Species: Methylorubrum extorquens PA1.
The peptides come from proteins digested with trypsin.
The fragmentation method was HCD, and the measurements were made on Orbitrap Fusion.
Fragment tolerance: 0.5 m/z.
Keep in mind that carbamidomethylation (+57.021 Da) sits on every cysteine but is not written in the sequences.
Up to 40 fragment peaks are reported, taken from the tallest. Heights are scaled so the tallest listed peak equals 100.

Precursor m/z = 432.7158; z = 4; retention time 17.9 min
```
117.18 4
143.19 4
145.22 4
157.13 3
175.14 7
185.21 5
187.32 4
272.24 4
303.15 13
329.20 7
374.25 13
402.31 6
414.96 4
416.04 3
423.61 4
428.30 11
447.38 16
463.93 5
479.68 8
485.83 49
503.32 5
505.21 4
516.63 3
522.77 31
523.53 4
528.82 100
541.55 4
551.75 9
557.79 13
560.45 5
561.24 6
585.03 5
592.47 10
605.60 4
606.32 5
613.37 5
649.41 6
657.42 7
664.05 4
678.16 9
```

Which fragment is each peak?
y1 +R 175.14, y3 +GA 303.15, y4 +A 374.25, y5 +E 503.32, y6 +G 560.45, y7 +P 657.42, y9++ +RL 463.93, y12++ +GAE 592.47, y13+++ +R 447.38, y14+++ +D 485.83, y16+++ +SE 557.79, b2 +GS 145.22, b11++ 585.03, b12++ +G 613.37, b13++ +E 678.16, y1-H2O 157.13, y15-H2O+++ 522.77, y16-H2O+++ 551.75, a2 117.18, precursor-H2O++++ 428.30

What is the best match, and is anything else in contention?
GSEDRGAERLPGEAGAR (99%)

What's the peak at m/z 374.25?
The peak at m/z 374.25 comes from y4, that is, the last 4 residues (AGAR), charge 1+.

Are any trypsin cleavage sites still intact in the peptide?
2, C-terminal to R5 and R9.

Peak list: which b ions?
b2, b11, b12 and b13.